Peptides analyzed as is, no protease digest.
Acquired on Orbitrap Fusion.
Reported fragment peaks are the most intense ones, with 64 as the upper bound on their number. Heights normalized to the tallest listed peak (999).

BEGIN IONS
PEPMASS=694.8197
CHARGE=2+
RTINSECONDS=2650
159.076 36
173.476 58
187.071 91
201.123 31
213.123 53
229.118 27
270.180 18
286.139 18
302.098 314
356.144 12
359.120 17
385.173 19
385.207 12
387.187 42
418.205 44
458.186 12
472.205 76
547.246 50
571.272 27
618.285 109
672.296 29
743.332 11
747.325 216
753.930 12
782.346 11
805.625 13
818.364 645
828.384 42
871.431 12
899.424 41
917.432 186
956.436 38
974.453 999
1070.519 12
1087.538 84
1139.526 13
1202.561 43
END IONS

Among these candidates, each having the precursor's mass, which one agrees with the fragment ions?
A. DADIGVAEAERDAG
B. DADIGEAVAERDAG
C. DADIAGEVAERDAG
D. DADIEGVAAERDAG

DADIGVAEAERDAG, choice A. Matched b and y ions by option: 13 for A, 11 for B, 9 for C and 8 for D.

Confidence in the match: 0.99
Peak assignments: [(159.076, "a(2)"), (187.071, "b(2)"), (201.123, "internal DI-28"), (229.118, "internal DI"), (270.180, "internal IGV"), (286.139, "internal DIG"), (302.098, "b(3)"), (385.207, "internal DIGV"), (418.205, "y(4)"), (472.205, "b(5)"), (547.246, "y(5)"), (571.272, "b(6)"), (618.285, "y(6)"), (747.325, "y(7)"), (818.364, "y(8)"), (899.424, "y(9)-18"), (917.432, "y(9)"), (956.436, "y(10)-18"), (974.453, "y(10)"), (1070.519, "y(11)-17"), (1087.538, "y(11)"), (1202.561, "y(12)")]